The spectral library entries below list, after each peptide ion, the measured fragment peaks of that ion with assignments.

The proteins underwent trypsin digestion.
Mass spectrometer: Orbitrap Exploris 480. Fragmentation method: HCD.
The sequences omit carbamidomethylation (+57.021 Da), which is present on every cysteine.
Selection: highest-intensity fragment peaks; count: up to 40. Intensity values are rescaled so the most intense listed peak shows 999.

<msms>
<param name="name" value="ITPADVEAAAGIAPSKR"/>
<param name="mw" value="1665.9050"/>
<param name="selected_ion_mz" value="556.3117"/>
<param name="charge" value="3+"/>
<peak_list>
<pt Mz="110.071" intensity="119"/>
<pt Mz="129.103" intensity="124"/>
<pt Mz="142.123" intensity="71"/>
<pt Mz="175.119" intensity="100" ion="y1"/>
<pt Mz="187.144" intensity="219" ion="a2"/>
<pt Mz="201.123" intensity="115"/>
<pt Mz="215.139" intensity="164" ion="b2"/>
<pt Mz="280.131" intensity="71"/>
<pt Mz="284.125" intensity="79" ion="internal-PAD"/>
<pt Mz="361.199" intensity="640"/>
<pt Mz="428.226" intensity="138"/>
<pt Mz="460.729" intensity="90"/>
<pt Mz="472.228" intensity="91"/>
<pt Mz="484.932" intensity="351" ion="y15(3+)"/>
<pt Mz="487.299" intensity="166" ion="y4"/>
<pt Mz="496.245" intensity="102"/>
<pt Mz="499.264" intensity="120"/>
<pt Mz="552.783" intensity="69"/>
<pt Mz="558.339" intensity="137" ion="y5"/>
<pt Mz="596.301" intensity="137"/>
<pt Mz="614.289" intensity="174"/>
<pt Mz="639.821" intensity="254"/>
<pt Mz="642.849" intensity="68" ion="y13(2+)"/>
<pt Mz="678.370" intensity="81" ion="y14(2+)"/>
<pt Mz="690.346" intensity="369"/>
<pt Mz="712.356" intensity="127"/>
<pt Mz="726.894" intensity="262" ion="y15(2+)"/>
<pt Mz="728.447" intensity="146" ion="y7"/>
<pt Mz="729.317" intensity="999"/>
<pt Mz="782.369" intensity="82"/>
<pt Mz="783.386" intensity="203"/>
<pt Mz="799.480" intensity="105" ion="y8"/>
<pt Mz="842.400" intensity="147"/>
<pt Mz="870.522" intensity="57" ion="y9"/>
<pt Mz="912.517" intensity="93"/>
<pt Mz="918.443" intensity="78"/>
<pt Mz="920.451" intensity="124"/>
<pt Mz="941.553" intensity="79" ion="y10"/>
<pt Mz="991.493" intensity="73"/>
<pt Mz="1019.493" intensity="116"/>
</peak_list>
</msms>
P(correct): 0.99

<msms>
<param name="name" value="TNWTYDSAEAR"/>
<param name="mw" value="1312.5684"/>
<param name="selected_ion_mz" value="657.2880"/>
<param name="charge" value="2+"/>
<peak_list>
<pt Mz="102.055" intensity="172" ion="immonium E"/>
<pt Mz="129.066" intensity="153"/>
<pt Mz="129.102" intensity="483"/>
<pt Mz="130.065" intensity="155"/>
<pt Mz="136.076" intensity="157" ion="immonium Y"/>
<pt Mz="157.097" intensity="339"/>
<pt Mz="159.092" intensity="514" ion="immonium W"/>
<pt Mz="175.119" intensity="164" ion="y1"/>
<pt Mz="199.071" intensity="131" ion="b2-NH3"/>
<pt Mz="216.098" intensity="634" ion="b2"/>
<pt Mz="246.156" intensity="145" ion="y2"/>
<pt Mz="402.178" intensity="129" ion="b3"/>
<pt Mz="533.268" intensity="283" ion="y5"/>
<pt Mz="648.293" intensity="445" ion="y6"/>
<pt Mz="691.357" intensity="188"/>
<pt Mz="703.687" intensity="148"/>
<pt Mz="704.019" intensity="191"/>
<pt Mz="718.374" intensity="233"/>
<pt Mz="775.712" intensity="165"/>
<pt Mz="776.044" intensity="236"/>
<pt Mz="776.375" intensity="156"/>
<pt Mz="798.405" intensity="141"/>
<pt Mz="804.724" intensity="125"/>
<pt Mz="805.057" intensity="182"/>
<pt Mz="811.359" intensity="913" ion="y7"/>
<pt Mz="823.733" intensity="286"/>
<pt Mz="824.061" intensity="318"/>
<pt Mz="824.393" intensity="236"/>
<pt Mz="837.065" intensity="135"/>
<pt Mz="842.741" intensity="713"/>
<pt Mz="843.069" intensity="984"/>
<pt Mz="843.398" intensity="674"/>
<pt Mz="843.727" intensity="300"/>
<pt Mz="891.435" intensity="660"/>
<pt Mz="912.406" intensity="999" ion="y8"/>
<pt Mz="940.969" intensity="407"/>
<pt Mz="1005.491" intensity="560"/>
<pt Mz="1055.031" intensity="362"/>
<pt Mz="1098.487" intensity="644" ion="y9"/>
<pt Mz="1119.553" intensity="135"/>
</peak_list>
</msms>
P(correct): 0.99